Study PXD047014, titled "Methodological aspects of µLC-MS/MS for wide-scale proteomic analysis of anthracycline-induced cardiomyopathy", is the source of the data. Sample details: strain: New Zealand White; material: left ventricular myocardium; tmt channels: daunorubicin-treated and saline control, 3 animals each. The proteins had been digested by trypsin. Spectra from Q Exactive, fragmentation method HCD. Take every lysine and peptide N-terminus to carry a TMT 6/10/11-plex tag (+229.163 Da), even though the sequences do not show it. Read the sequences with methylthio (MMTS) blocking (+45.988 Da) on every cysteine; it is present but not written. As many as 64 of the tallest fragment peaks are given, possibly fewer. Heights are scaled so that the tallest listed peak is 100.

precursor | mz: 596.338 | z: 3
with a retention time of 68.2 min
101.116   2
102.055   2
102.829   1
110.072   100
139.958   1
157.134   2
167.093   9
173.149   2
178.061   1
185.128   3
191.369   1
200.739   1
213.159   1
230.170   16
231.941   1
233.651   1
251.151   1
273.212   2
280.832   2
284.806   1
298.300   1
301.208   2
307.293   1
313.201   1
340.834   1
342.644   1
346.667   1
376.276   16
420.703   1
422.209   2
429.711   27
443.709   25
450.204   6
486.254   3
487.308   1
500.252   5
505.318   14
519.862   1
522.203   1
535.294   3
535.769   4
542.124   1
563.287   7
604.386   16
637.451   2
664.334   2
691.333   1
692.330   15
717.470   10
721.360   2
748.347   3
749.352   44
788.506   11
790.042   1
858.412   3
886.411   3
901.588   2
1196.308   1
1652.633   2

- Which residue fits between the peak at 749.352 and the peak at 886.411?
  The gap comes to 137.059. The residue that fits is histidine (H), residue mass 137.059.

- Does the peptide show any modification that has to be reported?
  Modifications to report: none.

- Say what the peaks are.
  - y1 +K, 376.276
- y2 +E, 505.318
- y3 +V, 604.386
- y4 +I, 717.470
- y5 +A, 788.506
- y6 +L, 901.588
- b1 +A, 301.208
- b2 +C, 450.204
- b3 +L, 563.287
- b4 +E, 692.330
- b5 +G, 749.352
- b6 +H, 886.411
- b6(2+), 443.709
- b7(2+) +L, 500.252
- b8(2+) +A, 535.769
- y2-H2O, 487.308
- a1, 273.212
- a2, 422.209
- a3, 535.294
- a4, 664.334
- a5, 721.360
- a6, 858.412
- internal-LA-CO, 157.134
- internal-LA, 185.128
- internal-IV, 213.159
- internal-HL, 251.151
- imm E, 102.055
- imm H, 110.072
- tag ion, 230.170

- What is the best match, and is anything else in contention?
  ACLEGHLAIVEK [near certain]

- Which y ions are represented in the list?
  y1, y2, y3, y4, y5 and y6.

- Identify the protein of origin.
  Ankyrin repeat domain-containing protein 1 (ANKRD1, Q9TU71), residues 160 to 171.

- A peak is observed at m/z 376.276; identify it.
  The identity of the m/z 376.276 peak is y1: the last residue (K), charge 1+.